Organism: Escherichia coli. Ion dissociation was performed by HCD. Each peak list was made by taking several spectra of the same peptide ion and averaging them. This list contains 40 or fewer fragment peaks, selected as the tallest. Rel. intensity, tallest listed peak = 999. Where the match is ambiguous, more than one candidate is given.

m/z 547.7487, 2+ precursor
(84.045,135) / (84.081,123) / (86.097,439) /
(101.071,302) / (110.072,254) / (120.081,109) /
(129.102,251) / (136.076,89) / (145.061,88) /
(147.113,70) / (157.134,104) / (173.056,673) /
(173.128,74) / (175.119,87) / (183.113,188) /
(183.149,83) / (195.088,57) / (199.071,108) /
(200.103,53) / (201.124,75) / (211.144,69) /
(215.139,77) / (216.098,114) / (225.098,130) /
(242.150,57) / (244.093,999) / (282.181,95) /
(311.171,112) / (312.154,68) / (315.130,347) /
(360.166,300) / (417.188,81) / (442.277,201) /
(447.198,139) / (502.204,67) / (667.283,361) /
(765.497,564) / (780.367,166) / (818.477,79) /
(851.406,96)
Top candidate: DGAALGYSHGF
Estimated confidence: confident, 99%
Bonds covered: 6 of 10
Ions assigned: 244.093 = b3 | 173.056 = b2 | 86.097 = Imm-L/I | 667.283 = y6 | 315.130 = b4 | 360.166 = y3 | 110.072 = Imm-H | 780.367 = y7 | 447.198 = y4 | 225.098 = int(SH) | 216.098 = a3 | 120.081 = Imm-F | 851.406 = y8 | 136.076 = Imm-Y | 145.061 = a2 | 195.088 = int(HG) | 242.150 = int(ALG) | 200.103 = int(GAA)